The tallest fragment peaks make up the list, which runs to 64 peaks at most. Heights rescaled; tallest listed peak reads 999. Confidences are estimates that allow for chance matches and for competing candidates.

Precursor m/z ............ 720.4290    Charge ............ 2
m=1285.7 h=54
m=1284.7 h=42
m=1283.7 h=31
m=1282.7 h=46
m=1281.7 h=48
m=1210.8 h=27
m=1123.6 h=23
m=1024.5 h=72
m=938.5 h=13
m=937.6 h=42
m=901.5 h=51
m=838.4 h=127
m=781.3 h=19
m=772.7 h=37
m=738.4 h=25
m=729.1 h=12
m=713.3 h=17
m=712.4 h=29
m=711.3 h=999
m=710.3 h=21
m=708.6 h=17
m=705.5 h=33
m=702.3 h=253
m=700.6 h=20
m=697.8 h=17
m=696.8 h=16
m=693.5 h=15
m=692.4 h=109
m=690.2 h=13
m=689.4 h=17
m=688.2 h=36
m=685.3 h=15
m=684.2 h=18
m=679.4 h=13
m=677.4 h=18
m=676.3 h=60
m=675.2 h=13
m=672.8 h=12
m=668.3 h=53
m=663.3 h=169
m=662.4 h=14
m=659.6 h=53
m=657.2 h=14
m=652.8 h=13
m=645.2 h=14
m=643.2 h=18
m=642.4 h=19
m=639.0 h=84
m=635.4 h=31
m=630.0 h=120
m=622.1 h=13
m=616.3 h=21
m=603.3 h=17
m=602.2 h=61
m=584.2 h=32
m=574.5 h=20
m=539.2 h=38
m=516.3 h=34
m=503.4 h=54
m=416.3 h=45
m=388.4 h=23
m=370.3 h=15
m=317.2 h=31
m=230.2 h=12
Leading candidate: no reliable match
Measured neutral mass: 1438.843 Da

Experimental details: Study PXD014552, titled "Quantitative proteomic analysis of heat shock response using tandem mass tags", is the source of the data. Species sampled: Saccharomyces cerevisiae. Yeast proteome changes during the heat shock response were quantified with TMT 2-plex labelling to assess the precision of peptide-level quantitation using multinotch MS3. Each labelled mix combines two conditions, was fractionated by basic-pH reversed-phase chromatography, and was analysed as a series of fractions; three such experiments were run. Conditions of this sample: run type: fraction series; method: TMT 2-plex, multinotch SPS-MS3, Orbitrap Fusion; fraction: fraction 19. MS2 resolution: low (0.5 m/z tolerance).